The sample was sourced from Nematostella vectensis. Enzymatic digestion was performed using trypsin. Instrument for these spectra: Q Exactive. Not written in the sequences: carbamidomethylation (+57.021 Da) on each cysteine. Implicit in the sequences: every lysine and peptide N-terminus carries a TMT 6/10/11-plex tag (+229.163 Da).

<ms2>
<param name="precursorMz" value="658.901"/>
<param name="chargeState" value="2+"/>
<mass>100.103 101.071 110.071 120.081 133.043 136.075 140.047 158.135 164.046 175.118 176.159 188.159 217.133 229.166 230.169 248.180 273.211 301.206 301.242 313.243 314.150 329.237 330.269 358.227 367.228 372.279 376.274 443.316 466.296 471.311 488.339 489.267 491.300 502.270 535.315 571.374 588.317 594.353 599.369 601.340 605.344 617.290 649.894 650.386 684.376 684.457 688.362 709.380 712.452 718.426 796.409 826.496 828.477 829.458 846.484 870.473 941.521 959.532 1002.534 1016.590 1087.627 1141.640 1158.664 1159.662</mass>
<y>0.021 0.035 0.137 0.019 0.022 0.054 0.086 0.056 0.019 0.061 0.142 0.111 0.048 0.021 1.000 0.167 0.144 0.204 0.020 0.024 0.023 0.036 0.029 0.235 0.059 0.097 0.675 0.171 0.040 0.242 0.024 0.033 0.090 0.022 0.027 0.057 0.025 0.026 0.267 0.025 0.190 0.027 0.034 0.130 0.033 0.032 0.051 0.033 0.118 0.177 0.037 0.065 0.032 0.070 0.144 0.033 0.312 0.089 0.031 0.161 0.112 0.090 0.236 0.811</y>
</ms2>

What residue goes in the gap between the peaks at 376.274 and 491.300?
The gap is 115.026, which matches aspartate (D), residue mass 115.027.

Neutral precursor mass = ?
The calculation (m/z − 1.00728) × 2 returns 1315.787 Da.

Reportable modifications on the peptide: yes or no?
None to report.

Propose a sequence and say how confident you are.
AGIQLNDK
Match confidence: very strong, 99%

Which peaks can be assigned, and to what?
- 101.071: Q immonium
- 230.169: cleaved tag
- 273.211: a1+
- 301.206: b1+
- 358.227: b2+
- 376.274: y1+
- 443.316: a3+
- 471.311: b3+
- 491.300: y2+
- 571.374: a4+
- 588.317: y3-NH3+
- 599.369: b4+
- 605.344: y3+
- 649.894: precursor-H2O++
- 650.386: precursor-NH3++
- 684.457: a5+
- 712.452: b5+
- 718.426: y4+
- 826.496: b6+
- 828.477: y5-H2O+
- 829.458: y5-NH3+
- 846.484: y5+
- 941.521: b7+
- 1016.590: y7+

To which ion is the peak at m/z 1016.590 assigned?
The ion at m/z 1016.590 is y7+, corresponding to the last 7 residues (GIQLNDK), charge 1+.

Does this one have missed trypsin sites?
Count: 0.

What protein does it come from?
Glyceraldehyde-3-phosphate dehydrogenase (NEMVEDRAFT_v1g243086, A7S5Y2), residues 298 to 305.